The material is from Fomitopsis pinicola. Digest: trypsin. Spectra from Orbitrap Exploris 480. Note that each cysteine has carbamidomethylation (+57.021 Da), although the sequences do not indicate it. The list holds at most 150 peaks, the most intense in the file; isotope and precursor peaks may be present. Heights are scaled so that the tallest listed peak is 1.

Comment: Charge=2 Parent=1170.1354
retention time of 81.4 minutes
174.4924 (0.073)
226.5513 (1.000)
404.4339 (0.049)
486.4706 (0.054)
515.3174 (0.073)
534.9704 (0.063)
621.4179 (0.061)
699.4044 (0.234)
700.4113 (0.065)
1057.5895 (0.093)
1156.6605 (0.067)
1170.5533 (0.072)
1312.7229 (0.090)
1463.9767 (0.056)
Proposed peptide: IFAPNGGEQLGVVTSGIPSPTLGK
Estimated confidence: 0.60
Fragment annotation: y7 699.4044 | y11 1057.5895 | y5 515.3174 | y12 1156.6605 | y7+i 700.4113